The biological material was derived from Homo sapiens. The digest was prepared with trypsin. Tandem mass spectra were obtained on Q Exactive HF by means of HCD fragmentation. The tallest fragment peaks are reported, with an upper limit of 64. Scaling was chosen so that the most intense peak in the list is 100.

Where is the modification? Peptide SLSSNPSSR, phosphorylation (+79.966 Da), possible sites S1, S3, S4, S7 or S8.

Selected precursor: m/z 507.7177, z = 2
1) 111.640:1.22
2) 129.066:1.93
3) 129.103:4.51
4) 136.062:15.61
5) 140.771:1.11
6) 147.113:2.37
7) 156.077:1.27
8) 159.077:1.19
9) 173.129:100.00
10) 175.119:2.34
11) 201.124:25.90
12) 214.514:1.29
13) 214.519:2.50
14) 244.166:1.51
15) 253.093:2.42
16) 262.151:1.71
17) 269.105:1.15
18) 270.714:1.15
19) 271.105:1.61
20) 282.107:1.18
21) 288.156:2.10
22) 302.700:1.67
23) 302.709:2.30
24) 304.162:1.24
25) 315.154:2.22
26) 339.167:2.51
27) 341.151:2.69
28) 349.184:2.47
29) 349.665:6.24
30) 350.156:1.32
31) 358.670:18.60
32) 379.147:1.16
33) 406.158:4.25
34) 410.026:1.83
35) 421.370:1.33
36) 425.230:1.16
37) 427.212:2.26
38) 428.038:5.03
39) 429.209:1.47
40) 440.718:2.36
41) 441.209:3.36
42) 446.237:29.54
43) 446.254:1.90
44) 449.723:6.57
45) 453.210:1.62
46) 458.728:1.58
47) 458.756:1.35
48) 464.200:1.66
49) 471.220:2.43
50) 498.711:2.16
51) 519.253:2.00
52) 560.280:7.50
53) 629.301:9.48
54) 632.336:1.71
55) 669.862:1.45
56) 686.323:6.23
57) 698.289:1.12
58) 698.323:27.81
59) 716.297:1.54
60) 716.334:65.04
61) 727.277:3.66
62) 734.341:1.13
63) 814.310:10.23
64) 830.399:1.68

Fits S4, not S3: b3 at 288.156 and y6 at 727.277. With the modification on S4 there is a fit to b2 at 201.124, y6 at 727.277 and y7 at 814.310; with it on S1 there is not. Modification at S4 explains y3 at 349.184, y4 at 446.237 and y5 at 560.280; modification at S7 does not. It is on S4, making the peptide SLSS(ph)NPSSR.

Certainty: 0.99
Ions assigned:
* 173.13 = a2
* 175.12 = y1
* 201.12 = b2
* 262.15 = y2
* 288.16 = b3
* 315.15 = y6-H3PO4^2
* 349.18 = y3
* 358.67 = y7-H3PO4^2
* 429.21 = y4-NH3
* 446.24 = y4
* 458.73 = precursor-H3PO4^2
* 464.20 = y8^2
* 471.22 = b5-H3PO4
* 498.71 = precursor-H2O^2
* 560.28 = y5
* 629.30 = y6-H3PO4
* 716.33 = y7-H3PO4
* 727.28 = y6
* 814.31 = y7